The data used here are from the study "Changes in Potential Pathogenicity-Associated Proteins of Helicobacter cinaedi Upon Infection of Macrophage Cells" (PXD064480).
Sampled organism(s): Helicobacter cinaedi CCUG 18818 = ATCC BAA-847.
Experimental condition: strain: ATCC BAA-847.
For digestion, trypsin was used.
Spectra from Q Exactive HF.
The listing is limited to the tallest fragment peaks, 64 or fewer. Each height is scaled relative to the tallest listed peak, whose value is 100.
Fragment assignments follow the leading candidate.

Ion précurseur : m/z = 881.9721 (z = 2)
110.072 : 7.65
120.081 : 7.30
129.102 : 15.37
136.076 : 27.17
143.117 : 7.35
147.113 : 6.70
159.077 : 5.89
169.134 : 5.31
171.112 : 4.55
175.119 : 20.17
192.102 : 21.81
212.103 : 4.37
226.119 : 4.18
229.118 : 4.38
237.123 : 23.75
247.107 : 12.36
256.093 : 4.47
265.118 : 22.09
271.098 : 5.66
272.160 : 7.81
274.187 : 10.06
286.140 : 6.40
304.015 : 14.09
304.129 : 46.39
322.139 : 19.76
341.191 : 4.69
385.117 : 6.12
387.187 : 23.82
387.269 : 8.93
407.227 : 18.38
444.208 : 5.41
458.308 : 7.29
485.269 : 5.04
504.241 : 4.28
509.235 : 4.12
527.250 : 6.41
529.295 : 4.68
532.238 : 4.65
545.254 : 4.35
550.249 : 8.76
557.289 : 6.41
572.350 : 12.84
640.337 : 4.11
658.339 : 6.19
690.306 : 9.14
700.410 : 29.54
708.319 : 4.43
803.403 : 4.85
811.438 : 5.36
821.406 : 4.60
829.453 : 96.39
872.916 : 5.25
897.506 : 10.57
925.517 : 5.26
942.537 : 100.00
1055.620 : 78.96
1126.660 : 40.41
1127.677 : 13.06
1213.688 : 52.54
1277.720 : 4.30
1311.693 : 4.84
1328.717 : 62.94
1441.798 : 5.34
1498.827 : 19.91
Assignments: y1+ (175.119), y2+ (274.187), y3+ (387.269), y4+ (458.308), y5+ (572.350), y6+ (700.410), y7+ (829.453), y8+ (942.537), y9+ (1055.620), y10+ (1126.660), y11+ (1213.688), y12+ (1328.717), y13+ (1441.798), y14+ (1498.827), b2+ (265.118), b3+ (322.139), b5+ (550.249), b7+ (708.319), b8+ (821.406), y7-H2O+ (811.438), y8-NH3+ (925.517), y12-NH3+ (1311.693), b2-H2O+ (247.107), b3-H2O+ (304.129), b5-H2O+ (532.238), b7-H2O+ (690.306), a2+ (237.123), internal GL-CO (143.117), internal TG (159.077), internal GL (171.112), internal LD (229.118), internal TGL (272.160), internal GLD (286.140), internal TGLD (387.187), Imm-Y (136.076)
Peptide call: YTGLDSALIEQNAIVR [0.99]
Modifications: none | Elemental formula: C77H127N21O26 | Intensity explained: 79% | Bond coverage: 14 of 15 | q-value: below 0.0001 | From protein: Glutamyl-tRNA reductase (hemA, A0AAI8MMI0) | Protein positions: 84-99 | Measured neutral mass: 1761.930 Da